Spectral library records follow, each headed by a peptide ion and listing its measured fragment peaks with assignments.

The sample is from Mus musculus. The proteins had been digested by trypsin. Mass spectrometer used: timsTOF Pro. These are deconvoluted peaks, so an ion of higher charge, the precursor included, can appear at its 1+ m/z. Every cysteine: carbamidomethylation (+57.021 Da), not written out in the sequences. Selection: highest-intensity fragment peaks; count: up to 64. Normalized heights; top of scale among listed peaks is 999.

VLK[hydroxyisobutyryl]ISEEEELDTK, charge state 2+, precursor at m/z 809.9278
300.247	23	?
328.227	29	?
343.132	21	?
356.222	19	?
357.221	25	?
363.216	35	?
383.223	21	?
400.294	21	?
415.255	22	internal K[hydroxyisobutyryl]IS
423.168	18	?
427.290	480	b3
453.240	26	?
476.271	68	y4
540.373	314	b4
541.199	21	?
551.289	18	?
573.758	25	?
577.324	19	?
582.746	20	?
605.312	30	y5
605.735	19	?
607.315	19	?
627.412	35	b5
628.404	28	?
637.257	21	?
662.334	40	?
668.357	28	?
687.330	20	?
695.348	79	y11-NH3^2+
718.702	18	?
734.359	94	y6
760.388	44	y12^2+
785.375	38	?
785.937	36	?
800.914	108	p-H2O^2+
801.435	82	?
863.397	96	y7
864.411	23	?
865.407	41	?
872.421	21	?
876.331	18	?
910.477	18	?
929.523	26	?
931.405	18	?
941.526	19	?
952.972	20	?
992.445	161	y8
1013.586	19	?
1045.554	19	?
1061.477	26	y9-H2O
1079.475	732	y9
1082.498	20	?
1143.566	26	b9
1159.560	36	?
1175.552	35	y10-NH3
1192.560	389	y10
1193.498	18	?
1301.684	369	?
1406.695	607	y11
1487.849	32	?
1521.785	83	?
1602.819	72	?
1616.819	123	?
1620.833	999	?
Certainty: fairly confident, 90%

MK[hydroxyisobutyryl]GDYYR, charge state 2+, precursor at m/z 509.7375
318.185	45	a2
329.151	16	b2-NH3
346.179	85	b2
435.215	11	y6-H2O^2+
500.727	27	p-H2O^2+
616.269	40	y4
655.288	13	y5-H2O
673.294	999	y5
869.416	17	y6-H2O
887.428	428	y6
970.462	13	?
985.423	18	?
1001.483	120	?
1018.468	703	p
Certainty: fairly confident, 90%